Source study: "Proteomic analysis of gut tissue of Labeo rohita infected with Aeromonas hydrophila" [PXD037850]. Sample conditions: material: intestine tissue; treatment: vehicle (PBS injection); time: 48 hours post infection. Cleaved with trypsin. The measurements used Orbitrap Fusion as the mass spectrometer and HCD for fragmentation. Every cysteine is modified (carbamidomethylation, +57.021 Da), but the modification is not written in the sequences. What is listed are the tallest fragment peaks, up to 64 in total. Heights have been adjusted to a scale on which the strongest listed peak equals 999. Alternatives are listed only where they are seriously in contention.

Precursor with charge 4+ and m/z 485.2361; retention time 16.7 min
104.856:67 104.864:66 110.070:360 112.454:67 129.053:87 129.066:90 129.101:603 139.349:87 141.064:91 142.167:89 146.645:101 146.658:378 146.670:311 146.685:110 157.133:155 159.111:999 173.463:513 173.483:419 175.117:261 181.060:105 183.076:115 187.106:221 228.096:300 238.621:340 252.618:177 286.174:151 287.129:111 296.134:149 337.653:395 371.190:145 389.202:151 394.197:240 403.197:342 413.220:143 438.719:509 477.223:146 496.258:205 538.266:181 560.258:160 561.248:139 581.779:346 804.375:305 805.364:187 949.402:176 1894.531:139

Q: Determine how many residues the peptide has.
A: 19 residues long.

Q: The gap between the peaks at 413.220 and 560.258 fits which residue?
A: The residue matching the gap of 147.038 is methionine (M) with oxidation, residue mass 147.035.

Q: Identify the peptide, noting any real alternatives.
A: HAASHSTLAIGSGSTM(ox)THR
Conf.: almost certain
Competing matches: none

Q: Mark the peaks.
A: {"H immonium": 110.07, "y(1)": 175.12, "b(5)++": 252.62, "internal TLA": 286.17, "b(6)-H2O++": 287.13, "b(6)++": 296.13, "b(7)-H2O++": 337.65, "b(8)-H2O++": 394.20, "b(8)++": 403.20, "y(3)": 413.22, "b(9)++": 438.72, "y(4)-CH4SO": 496.26, "y(4)": 560.26, "y(7)": 805.36, "y(9)": 949.40}

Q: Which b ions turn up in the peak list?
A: b5, b6, b8 and b9.

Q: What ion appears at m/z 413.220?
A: The signal at m/z 413.220 corresponds to y(3), namely the last 3 residues (THR), charge 1+.